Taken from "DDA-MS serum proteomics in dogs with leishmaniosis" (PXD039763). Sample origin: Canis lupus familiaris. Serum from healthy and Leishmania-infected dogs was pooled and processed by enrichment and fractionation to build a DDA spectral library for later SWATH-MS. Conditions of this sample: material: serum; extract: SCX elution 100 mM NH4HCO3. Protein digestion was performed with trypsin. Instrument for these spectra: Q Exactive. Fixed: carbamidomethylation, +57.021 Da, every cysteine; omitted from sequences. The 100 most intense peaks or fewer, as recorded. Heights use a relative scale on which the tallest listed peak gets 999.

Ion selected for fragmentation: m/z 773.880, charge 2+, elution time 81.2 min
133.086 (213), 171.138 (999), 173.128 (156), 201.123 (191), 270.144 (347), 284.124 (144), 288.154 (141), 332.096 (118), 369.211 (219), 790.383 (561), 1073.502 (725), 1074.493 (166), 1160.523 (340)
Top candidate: SLSVSPGEPASISCR - highly likely
Molecular formula: C63H107N19O24S; Backbone bonds with an ion: 5 of 14; Neutral mass: 1545.745 Da
Peak identities: 173.128 a2 | 201.123 b2 | 270.144 b3-H2O | 284.124 PGE internal | 288.154 b3 | 369.211 b4-H2O | 790.383 y7 | 1073.502 y10 | 1160.523 y11